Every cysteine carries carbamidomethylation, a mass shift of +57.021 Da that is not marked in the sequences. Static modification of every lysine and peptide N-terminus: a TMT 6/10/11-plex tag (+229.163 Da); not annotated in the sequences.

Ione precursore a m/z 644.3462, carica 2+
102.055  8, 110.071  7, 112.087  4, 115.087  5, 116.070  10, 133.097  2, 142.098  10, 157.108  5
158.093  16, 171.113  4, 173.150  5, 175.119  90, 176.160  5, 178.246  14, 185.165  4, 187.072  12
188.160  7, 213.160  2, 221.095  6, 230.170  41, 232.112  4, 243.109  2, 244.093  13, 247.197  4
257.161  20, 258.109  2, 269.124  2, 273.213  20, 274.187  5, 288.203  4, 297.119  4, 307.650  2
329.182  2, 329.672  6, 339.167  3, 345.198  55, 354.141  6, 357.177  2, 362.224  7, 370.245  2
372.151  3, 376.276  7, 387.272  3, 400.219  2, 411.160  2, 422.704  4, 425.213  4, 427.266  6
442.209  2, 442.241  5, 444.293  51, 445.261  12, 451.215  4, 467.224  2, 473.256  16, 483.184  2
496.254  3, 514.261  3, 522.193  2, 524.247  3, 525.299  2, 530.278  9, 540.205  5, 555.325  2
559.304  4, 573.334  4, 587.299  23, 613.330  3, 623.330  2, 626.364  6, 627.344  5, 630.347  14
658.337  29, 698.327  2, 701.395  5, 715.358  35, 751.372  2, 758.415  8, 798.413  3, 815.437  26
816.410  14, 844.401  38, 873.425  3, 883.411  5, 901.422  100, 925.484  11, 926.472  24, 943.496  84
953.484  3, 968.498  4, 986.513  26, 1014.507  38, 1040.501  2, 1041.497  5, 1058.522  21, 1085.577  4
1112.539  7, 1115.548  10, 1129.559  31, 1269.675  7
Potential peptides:
  DQGGAGEGLVR | 99%
Modifications: only the fixed ones | Elemental formula: C50[13C]4H91N16[15N]O19 | Monoisotopic mass: 1286.6782 Da | Precursor mass error: -0.2 ppm | Bond coverage: 10 of 10 | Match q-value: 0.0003
Ion assignments: b8 at 901.42 | y1 at 175.12 | y10 at 943.50 | b1 at 345.20 | y4 at 444.29 | whole tag at 230.17 | b7 at 844.40 | b9 at 1014.51 | b6 at 715.36 | b5 at 658.34 | y9 at 815.44 | a9 at 986.51 | y10-NH3 at 926.47 | b4 at 587.30 | y2-NH3 at 257.16 | y1-NH3 at 158.09 | b2 at 473.26 | a7 at 816.41 | internal-GEG at 244.09 | internal-GE at 187.07 | a2 at 445.26 | y10-H2O at 925.48 | b3 at 530.28 | E immonium at 102.06 | y8 at 758.42 | y4-NH3 at 427.27 | y2 at 274.19 | y7 at 701.40 | y1-H2O at 157.11 | b8-H2O at 883.41 | R-NH3 immonium at 112.09 | y5 at 573.33 | internal-GL at 171.11 | a4 at 559.30 | internal-LV-CO at 185.17 | a8 at 873.43 | y9-NH3 at 798.41 | y6-NH3 at 613.33 | y3 at 387.27 | internal-QGG at 243.11 | internal-GEGL at 357.18 | y3-NH3 at 370.25 | internal-LV at 213.16 | b6-NH3 at 698.33 | y5-H2O at 555.33 | internal-AGE at 258.11

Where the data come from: Origin (species): Homo sapiens. Sample conditions: material: secretome (cell culture supernatant). Enzyme: trypsin. Spectra from Q Exactive.